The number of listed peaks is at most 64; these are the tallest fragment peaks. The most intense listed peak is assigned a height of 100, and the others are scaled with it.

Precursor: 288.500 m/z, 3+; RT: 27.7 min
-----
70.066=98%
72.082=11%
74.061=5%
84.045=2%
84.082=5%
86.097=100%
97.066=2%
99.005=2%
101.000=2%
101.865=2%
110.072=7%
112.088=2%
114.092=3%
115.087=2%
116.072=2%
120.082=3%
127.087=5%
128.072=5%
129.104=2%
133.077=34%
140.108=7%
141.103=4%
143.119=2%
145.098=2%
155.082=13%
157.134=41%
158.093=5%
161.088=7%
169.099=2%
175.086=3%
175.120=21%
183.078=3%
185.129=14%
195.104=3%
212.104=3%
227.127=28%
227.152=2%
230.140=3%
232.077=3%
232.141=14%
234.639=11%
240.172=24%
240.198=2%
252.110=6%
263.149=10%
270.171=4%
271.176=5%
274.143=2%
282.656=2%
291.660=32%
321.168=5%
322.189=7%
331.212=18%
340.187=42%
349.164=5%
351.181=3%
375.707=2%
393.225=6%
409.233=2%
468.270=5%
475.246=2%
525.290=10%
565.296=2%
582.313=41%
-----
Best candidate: LAPGGHVGR
Reliability: very strong
Also possible: none found
Molecular formula: C37H62N14O10 | Matched intensity: 77% | Backbone bonds with an ion: 8 of 8 | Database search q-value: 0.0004 | Organism: Homo sapiens | Order not fixed by the main ion series: none
What each peak is:
ion	m/z
imm(P)	70.07
imm(V)	72.08
imm(L/I)	86.10
imm(H)	110.07
imm(R-NH3)	112.09
PG-CO internal	127.09
AP-CO internal	141.10
PG internal	155.08
a2	157.13
y1-NH3	158.09
AP internal	169.10
y1	175.12
b2	185.13
PGG internal	212.10
y7+++	227.13
y2	232.14
y4++	234.64
GGH internal	252.11
y5++	263.15
y6++	291.66
y3	331.21
y7++	340.19
PGGH internal	349.16
GGHV internal	351.18
y8++	375.71
y4	468.27
y5	525.29
y6	582.31

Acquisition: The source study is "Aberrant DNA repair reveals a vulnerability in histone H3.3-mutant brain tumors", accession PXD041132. The sample derives from Homo sapiens. Recorded for this sample: strain: U2OS; material: cells (histone gel bands from total extract). Protease: trypsin. The instrument was Q Exactive HF, and the fragmentation method was HCD.